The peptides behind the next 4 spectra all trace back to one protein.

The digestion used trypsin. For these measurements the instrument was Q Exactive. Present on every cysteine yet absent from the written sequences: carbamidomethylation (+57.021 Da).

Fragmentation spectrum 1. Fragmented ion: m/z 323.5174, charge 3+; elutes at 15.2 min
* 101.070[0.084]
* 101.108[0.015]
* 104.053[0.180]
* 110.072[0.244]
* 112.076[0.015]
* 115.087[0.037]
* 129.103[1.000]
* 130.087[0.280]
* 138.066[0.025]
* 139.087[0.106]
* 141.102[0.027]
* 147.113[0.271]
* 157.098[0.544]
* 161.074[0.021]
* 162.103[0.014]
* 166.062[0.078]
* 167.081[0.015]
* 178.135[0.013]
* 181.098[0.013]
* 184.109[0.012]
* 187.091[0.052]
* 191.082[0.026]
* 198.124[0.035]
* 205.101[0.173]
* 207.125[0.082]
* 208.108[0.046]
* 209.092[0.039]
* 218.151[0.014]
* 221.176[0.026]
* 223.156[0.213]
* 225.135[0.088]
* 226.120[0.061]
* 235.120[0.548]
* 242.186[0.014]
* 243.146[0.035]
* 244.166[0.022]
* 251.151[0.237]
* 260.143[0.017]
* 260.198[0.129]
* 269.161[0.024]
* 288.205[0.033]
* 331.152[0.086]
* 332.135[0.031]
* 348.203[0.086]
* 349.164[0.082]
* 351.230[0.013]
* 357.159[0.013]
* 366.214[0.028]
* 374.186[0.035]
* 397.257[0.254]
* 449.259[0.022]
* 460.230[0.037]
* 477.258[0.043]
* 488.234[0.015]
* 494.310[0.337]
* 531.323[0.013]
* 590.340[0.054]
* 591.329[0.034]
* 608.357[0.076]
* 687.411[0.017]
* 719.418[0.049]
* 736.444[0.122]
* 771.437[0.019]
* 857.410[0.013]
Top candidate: TMKNPHIK (99%)
Assigned peaks:
* 101.070[0.084] [?]
* 101.108[0.015] [immonium K]
* 104.053[0.180] [immonium M]
* 110.072[0.244] [immonium H]
* 112.076[0.015] [?]
* 115.087[0.037] [?]
* 129.103[1.000] [y1-18]
* 130.087[0.280] [y1-17]
* 138.066[0.025] [?]
* 139.087[0.106] [?]
* 141.102[0.027] [?]
* 147.113[0.271] [y1]
* 157.098[0.544] [?]
* 161.074[0.021] [?]
* 162.103[0.014] [?]
* 166.062[0.078] [?]
* 167.081[0.015] [?]
* 178.135[0.013] [?]
* 181.098[0.013] [b3(2+)]
* 184.109[0.012] [?]
* 187.091[0.052] [?]
* 191.082[0.026] [?]
* 198.124[0.035] [?]
* 205.101[0.173] [a2]
* 207.125[0.082] [?]
* 208.108[0.046] [?]
* 209.092[0.039] [?]
* 218.151[0.014] [?]
* 221.176[0.026] [?]
* 223.156[0.213] [?]
* 225.135[0.088] [?]
* 226.120[0.061] [?]
* 235.120[0.548] [?]
* 242.186[0.014] [y2-18]
* 243.146[0.035] [?]
* 244.166[0.022] [?]
* 251.151[0.237] [?]
* 260.143[0.017] [?]
* 260.198[0.129] [y2]
* 269.161[0.024] [?]
* 288.205[0.033] [?]
* 331.152[0.086] [?]
* 332.135[0.031] [?]
* 348.203[0.086] [int. PHI]
* 349.164[0.082] [int. NPH]
* 351.230[0.013] [?]
* 357.159[0.013] [?]
* 366.214[0.028] [?]
* 374.186[0.035] [int. MKN]
* 397.257[0.254] [y3]
* 449.259[0.022] [?]
* 460.230[0.037] [?]
* 477.258[0.043] [int. KNPH]
* 488.234[0.015] [?]
* 494.310[0.337] [y4]
* 531.323[0.013] [?]
* 590.340[0.054] [?]
* 591.329[0.034] [y5-17]
* 608.357[0.076] [y5]
* 687.411[0.017] [?]
* 719.418[0.049] [y6-17]
* 736.444[0.122] [y6]
* 771.437[0.019] [?]
* 857.410[0.013] [?]

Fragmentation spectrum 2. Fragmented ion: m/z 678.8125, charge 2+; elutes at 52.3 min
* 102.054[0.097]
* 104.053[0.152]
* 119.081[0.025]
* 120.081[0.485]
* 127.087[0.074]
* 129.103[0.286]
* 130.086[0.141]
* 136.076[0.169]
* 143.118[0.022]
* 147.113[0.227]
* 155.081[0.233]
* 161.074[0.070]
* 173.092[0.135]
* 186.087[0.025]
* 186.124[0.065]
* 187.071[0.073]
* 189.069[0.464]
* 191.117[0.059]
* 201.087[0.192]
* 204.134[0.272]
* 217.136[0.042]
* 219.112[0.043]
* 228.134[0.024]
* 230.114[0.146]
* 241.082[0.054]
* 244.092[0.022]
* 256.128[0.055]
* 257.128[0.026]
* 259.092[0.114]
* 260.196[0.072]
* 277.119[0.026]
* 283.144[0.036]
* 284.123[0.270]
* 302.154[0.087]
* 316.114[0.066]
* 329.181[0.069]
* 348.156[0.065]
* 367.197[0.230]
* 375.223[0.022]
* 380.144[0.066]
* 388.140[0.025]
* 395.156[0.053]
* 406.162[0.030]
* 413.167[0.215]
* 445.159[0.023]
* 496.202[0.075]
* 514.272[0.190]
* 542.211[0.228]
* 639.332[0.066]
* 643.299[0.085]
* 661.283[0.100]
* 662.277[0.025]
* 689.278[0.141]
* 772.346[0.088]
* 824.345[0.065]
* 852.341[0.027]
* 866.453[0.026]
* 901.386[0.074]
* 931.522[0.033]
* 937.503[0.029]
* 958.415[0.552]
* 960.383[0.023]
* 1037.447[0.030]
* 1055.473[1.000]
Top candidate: MGIPGEEEFYGK (99%)
Assigned peaks:
* 102.054[0.097] [immonium E]
* 104.053[0.152] [immonium M]
* 119.081[0.025] [?]
* 120.081[0.485] [immonium F]
* 127.087[0.074] [int. PG-28]
* 129.103[0.286] [y1-18]
* 130.086[0.141] [y1-17]
* 136.076[0.169] [immonium Y]
* 143.118[0.022] [?]
* 147.113[0.227] [y1]
* 155.081[0.233] [int. PG]
* 161.074[0.070] [a2]
* 173.092[0.135] [?]
* 186.087[0.025] [?]
* 186.124[0.065] [y2-18]
* 187.071[0.073] [int. GE]
* 189.069[0.464] [b2]
* 191.117[0.059] [?]
* 201.087[0.192] [?]
* 204.134[0.272] [y2]
* 217.136[0.042] [?]
* 219.112[0.043] [?]
* 228.134[0.024] [?]
* 230.114[0.146] [?]
* 241.082[0.054] [int. EE-18]
* 244.092[0.022] [?]
* 256.128[0.055] [?]
* 257.128[0.026] [?]
* 259.092[0.114] [int. EE]
* 260.196[0.072] [?]
* 277.119[0.026] [int. EF]
* 283.144[0.036] [?]
* 284.123[0.270] [int. PGE]
* 302.154[0.087] [b3]
* 316.114[0.066] [int. GEE]
* 329.181[0.069] [?]
* 348.156[0.065] [?]
* 367.197[0.230] [y3]
* 375.223[0.022] [?]
* 380.144[0.066] [?]
* 388.140[0.025] [?]
* 395.156[0.053] [?]
* 406.162[0.030] [int. EEF]
* 413.167[0.215] [int. PGEE]
* 445.159[0.023] [int. GEEE]
* 496.202[0.075] [?]
* 514.272[0.190] [y4]
* 542.211[0.228] [int. PGEEE]
* 639.332[0.066] [?]
* 643.299[0.085] [y5]
* 661.283[0.100] [?]
* 662.277[0.025] [?]
* 689.278[0.141] [int. PGEEEF]
* 772.346[0.088] [y6]
* 824.345[0.065] [?]
* 852.341[0.027] [?]
* 866.453[0.026] [?]
* 901.386[0.074] [y7]
* 931.522[0.033] [?]
* 937.503[0.029] [?]
* 958.415[0.552] [y8]
* 960.383[0.023] [?]
* 1037.447[0.030] [y9-18]
* 1055.473[1.000] [y9]
Probable second peptide in the scan: AEFAANITYDIK [z=2] - 201.09 b2 | 260.20 y2 | 348.16 b3 | 375.22 y3 | 639.33 y5 | 937.50 y8

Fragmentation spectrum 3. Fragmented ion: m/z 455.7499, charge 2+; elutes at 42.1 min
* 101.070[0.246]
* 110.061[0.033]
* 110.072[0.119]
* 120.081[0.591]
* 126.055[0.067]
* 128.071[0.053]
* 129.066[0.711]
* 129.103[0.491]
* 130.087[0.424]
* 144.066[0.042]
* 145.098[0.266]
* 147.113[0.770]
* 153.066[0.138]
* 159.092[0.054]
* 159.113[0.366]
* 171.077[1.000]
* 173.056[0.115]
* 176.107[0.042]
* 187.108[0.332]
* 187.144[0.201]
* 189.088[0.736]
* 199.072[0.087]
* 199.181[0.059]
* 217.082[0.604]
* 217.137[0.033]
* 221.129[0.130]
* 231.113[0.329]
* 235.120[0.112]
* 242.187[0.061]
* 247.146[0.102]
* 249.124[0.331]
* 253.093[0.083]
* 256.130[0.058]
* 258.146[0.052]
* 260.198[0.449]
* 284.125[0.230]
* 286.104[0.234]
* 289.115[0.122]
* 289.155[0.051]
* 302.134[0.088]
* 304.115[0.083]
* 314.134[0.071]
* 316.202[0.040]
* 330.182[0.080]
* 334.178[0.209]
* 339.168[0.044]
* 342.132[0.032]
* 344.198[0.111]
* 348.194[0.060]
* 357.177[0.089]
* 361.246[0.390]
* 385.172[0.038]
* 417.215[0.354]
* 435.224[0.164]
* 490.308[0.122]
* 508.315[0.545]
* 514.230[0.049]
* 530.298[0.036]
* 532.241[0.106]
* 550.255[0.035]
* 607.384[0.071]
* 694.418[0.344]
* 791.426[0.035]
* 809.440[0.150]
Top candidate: TDSVFTIK (99%)
Assigned peaks:
* 101.070[0.246] [?]
* 110.061[0.033] [?]
* 110.072[0.119] [?]
* 120.081[0.591] [immonium F]
* 126.055[0.067] [?]
* 128.071[0.053] [?]
* 129.066[0.711] [?]
* 129.103[0.491] [y1-18]
* 130.087[0.424] [y1-17]
* 144.066[0.042] [?]
* 145.098[0.266] [?]
* 147.113[0.770] [y1]
* 153.066[0.138] [?]
* 159.092[0.054] [?]
* 159.113[0.366] [int. SV-28]
* 171.077[1.000] [?]
* 173.056[0.115] [?]
* 176.107[0.042] [?]
* 187.108[0.332] [int. SV]
* 187.144[0.201] [?]
* 189.088[0.736] [a2]
* 199.072[0.087] [b2-18]
* 199.181[0.059] [?]
* 217.082[0.604] [b2]
* 217.137[0.033] [?]
* 221.129[0.130] [int. FT-28]
* 231.113[0.329] [int. FT-18]
* 235.120[0.112] [?]
* 242.187[0.061] [y2-18]
* 247.146[0.102] [int. VF]
* 249.124[0.331] [int. FT]
* 253.093[0.083] [?]
* 256.130[0.058] [?]
* 258.146[0.052] [?]
* 260.198[0.449] [y2]
* 284.125[0.230] [int. DSV-18]
* 286.104[0.234] [b3-18]
* 289.115[0.122] [?]
* 289.155[0.051] [?]
* 302.134[0.088] [int. DSV]
* 304.115[0.083] [b3]
* 314.134[0.071] [?]
* 316.202[0.040] [?]
* 330.182[0.080] [int. VFT-18]
* 334.178[0.209] [int. SVF]
* 339.168[0.044] [?]
* 342.132[0.032] [?]
* 344.198[0.111] [?]
* 348.194[0.060] [int. VFT]
* 357.177[0.089] [?]
* 361.246[0.390] [y3]
* 385.172[0.038] [b4-18]
* 417.215[0.354] [?]
* 435.224[0.164] [int. SVFT]
* 490.308[0.122] [y4-18]
* 508.315[0.545] [y4]
* 514.230[0.049] [?]
* 530.298[0.036] [?]
* 532.241[0.106] [b5-18]
* 550.255[0.035] [b5]
* 607.384[0.071] [y5]
* 694.418[0.344] [y6]
* 791.426[0.035] [y7-18]
* 809.440[0.150] [y7]

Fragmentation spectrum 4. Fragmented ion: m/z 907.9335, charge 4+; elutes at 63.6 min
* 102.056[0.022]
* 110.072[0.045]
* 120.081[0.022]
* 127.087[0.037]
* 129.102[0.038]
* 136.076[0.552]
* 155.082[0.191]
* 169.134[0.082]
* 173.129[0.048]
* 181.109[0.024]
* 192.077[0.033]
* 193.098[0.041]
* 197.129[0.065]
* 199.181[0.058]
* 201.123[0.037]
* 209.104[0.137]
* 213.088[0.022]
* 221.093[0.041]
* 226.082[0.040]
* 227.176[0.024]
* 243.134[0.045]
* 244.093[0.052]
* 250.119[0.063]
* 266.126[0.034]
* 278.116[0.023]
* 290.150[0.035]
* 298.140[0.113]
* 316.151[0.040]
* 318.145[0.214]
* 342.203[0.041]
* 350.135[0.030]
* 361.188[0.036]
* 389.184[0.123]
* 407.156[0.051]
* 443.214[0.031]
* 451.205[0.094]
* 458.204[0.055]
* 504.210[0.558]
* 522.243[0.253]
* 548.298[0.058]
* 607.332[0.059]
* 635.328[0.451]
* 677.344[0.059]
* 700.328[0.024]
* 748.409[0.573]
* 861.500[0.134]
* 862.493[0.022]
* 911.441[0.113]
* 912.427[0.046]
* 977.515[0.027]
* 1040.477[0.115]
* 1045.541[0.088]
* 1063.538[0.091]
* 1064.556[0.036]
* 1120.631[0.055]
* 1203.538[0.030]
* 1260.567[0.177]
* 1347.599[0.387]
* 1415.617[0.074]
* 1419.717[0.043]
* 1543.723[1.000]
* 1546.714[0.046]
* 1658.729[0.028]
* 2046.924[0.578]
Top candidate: AHGGQAILIDSLENYPGYADPVSGYEYAENMRK (99%)
Assigned peaks:
* 102.056[0.022] [immonium E]
* 110.072[0.045] [immonium H]
* 120.081[0.022] [?]
* 127.087[0.037] [int. PG-28]
* 129.102[0.038] [y1-18]
* 136.076[0.552] [immonium Y]
* 155.082[0.191] [int. PG]
* 169.134[0.082] [int. PV-28]
* 173.129[0.048] [int. SL-28]
* 181.109[0.024] [a2]
* 192.077[0.033] [?]
* 193.098[0.041] [int. GY-28]
* 197.129[0.065] [int. PV]
* 199.181[0.058] [int. IL-28]
* 201.123[0.037] [int. SL]
* 209.104[0.137] [b2]
* 213.088[0.022] [int. DP]
* 221.093[0.041] [int. GY]
* 226.082[0.040] [int. EN-18]
* 227.176[0.024] [int. IL]
* 243.134[0.045] [int. LE]
* 244.093[0.052] [int. EN]
* 250.119[0.063] [int. NY-28]
* 266.126[0.034] [b3]
* 278.116[0.023] [int. NY]
* 290.150[0.035] [?]
* 298.140[0.113] [int. IDS-18]
* 316.151[0.040] [int. IDS]
* 318.145[0.214] [int. YPG]
* 342.203[0.041] [int. LID]
* 350.135[0.030] [int. YAD]
* 361.188[0.036] [?]
* 389.184[0.123] [int. PGYA]
* 407.156[0.051] [int. ENY]
* 443.214[0.031] [?]
* 451.205[0.094] [b5]
* 458.204[0.055] [?]
* 504.210[0.558] [int. ENYP]
* 522.243[0.253] [b6]
* 548.298[0.058] [y4]
* 607.332[0.059] [a7]
* 635.328[0.451] [b7]
* 677.344[0.059] [y5]
* 700.328[0.024] [?]
* 748.409[0.573] [b8]
* 861.500[0.134] [b9]
* 862.493[0.022] [?]
* 911.441[0.113] [y7]
* 912.427[0.046] [?]
* 977.515[0.027] [?]
* 1040.477[0.115] [y8]
* 1045.541[0.088] [b11-18]
* 1063.538[0.091] [b11]
* 1064.556[0.036] [?]
* 1120.631[0.055] [?]
* 1203.538[0.030] [y9]
* 1260.567[0.177] [y10]
* 1347.599[0.387] [y11]
* 1415.617[0.074] [?]
* 1419.717[0.043] [b14]
* 1543.723[1.000] [y13]
* 1546.714[0.046] [?]
* 1658.729[0.028] [y14]
* 2046.924[0.578] [y18]

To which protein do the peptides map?
Thioredoxin reductase (trxB, A0A0B7GWQ5, Treponema phagedenis).

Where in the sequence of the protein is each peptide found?
AHGGQAILIDSLENYPGYADPVSGYEYAENMRK (37-69), TDSVFTIK (89-96), MGIPGEEEFYGK (118-129), TMKNPHIK (189-196).

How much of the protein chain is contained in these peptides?
20% coverage, from 61 of 307 residues.